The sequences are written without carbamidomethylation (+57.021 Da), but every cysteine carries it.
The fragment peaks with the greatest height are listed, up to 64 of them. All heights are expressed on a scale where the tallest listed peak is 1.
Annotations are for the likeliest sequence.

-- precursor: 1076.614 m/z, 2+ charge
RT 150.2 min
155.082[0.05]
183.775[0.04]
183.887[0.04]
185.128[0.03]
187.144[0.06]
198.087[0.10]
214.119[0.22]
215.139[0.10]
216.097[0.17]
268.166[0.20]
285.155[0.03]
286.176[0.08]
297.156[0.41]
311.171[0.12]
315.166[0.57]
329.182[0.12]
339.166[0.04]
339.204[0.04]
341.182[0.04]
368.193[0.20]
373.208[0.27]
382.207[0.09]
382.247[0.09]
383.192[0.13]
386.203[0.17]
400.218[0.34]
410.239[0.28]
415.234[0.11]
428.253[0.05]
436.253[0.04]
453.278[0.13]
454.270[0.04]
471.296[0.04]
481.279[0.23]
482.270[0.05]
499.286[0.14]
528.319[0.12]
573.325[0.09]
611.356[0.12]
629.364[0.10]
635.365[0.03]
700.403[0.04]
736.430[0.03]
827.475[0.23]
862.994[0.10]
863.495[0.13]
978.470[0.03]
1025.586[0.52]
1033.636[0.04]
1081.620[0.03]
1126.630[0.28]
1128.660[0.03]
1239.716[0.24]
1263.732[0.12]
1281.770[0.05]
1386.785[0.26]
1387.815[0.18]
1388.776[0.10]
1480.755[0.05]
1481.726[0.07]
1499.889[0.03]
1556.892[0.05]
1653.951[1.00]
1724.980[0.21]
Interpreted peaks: y3 +PEK at 373.208, y5 +SL at 573.325, y9 at 1025.586, y10 +T at 1126.630, y11 +L at 1239.716, y12 +F at 1386.785, y14 +GL at 1556.892, y15 +P at 1653.951, y15++ at 827.475, y16 +A at 1724.980, y16++ at 862.994, b2 +VN at 214.119, b3 +T at 315.166, b4 +I at 428.253, b5 +A at 499.286, y11-H2O++ at 611.356, b3-H2O at 297.156, b4-H2O at 410.239, b5-H2O at 481.279, a5 at 471.296, int. PG at 155.082, int. IA at 185.128, int. TI-CO at 187.144, int. NT-H2O at 198.087, int. TI at 215.139, int. NT at 216.097, int. PGL at 268.166, int. TIA at 286.176, int. NTI-H2O at 311.171, int. NTI at 329.182, int. IAPG at 339.204, int. NTIA at 400.218, int. PGLF at 415.234, int. PGLFL at 528.319, int. PGLFLT at 629.364, y16++ 13C at 863.495
Rank 1: VNTIAPGLFLTPLLESLPEK
Probability: 0.99
Other contenders: none
PTMs: none
Elemental formula: C101H166N22O29
Theoretical neutral mass: 2151.2191 Da
Matched intensity: 79%
Cleavages seen: 11 of 19
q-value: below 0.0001
Organism: Nematostella vectensis

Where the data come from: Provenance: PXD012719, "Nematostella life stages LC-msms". In terms of species, the sample is from Nematostella vectensis. Enzymatic digestion was performed using trypsin. Run on Q Exactive, fragmented with HCD.